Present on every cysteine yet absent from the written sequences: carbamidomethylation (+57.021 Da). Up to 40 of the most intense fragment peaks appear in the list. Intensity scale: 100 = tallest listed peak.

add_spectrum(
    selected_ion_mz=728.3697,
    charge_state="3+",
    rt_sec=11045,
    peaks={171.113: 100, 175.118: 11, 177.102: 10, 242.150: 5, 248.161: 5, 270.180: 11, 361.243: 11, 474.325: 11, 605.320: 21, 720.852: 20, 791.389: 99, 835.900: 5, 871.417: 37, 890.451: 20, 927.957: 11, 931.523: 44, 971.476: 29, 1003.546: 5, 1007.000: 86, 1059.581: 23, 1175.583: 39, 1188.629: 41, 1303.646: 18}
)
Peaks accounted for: y_1 = 175.12; y_4 = 605.32; y_6 = 791.39; y_7 = 890.45; y_8 = 1003.55; y_10 = 1175.58; y_11 = 1303.65; y_12 2+ = 720.85; y_14 2+ = 835.90; y_15 2+ = 871.42; y_16 2+ = 927.96; y_17 2+ = 971.48; y_18 2+ = 1007.00; b_2 = 171.11; b_3 = 242.15; int LVG = 270.18
Sequence: AVASLATEHQGDLVGEWMLR [0.99]
Formula: C95H151N27O30S
Calculated mass: 2182.0841 Da
Explained intensity: 78%
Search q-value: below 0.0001
Stretches of unproven order: A1-V2, T7-E8, G11-D12, G15-E16, W17-L19

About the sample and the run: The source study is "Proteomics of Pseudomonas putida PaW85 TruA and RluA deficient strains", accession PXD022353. The sample was sourced from Pseudomonas putida KT2440. Recorded for this sample: strain: PaW85 (KT2440 isogenic); material: whole cells; genotype: rluA deletion; medium: M9 glucose + casamino acids; time: mid-log phase. The peptides come from proteins digested with trypsin. Source instrument: LTQ Orbitrap XL.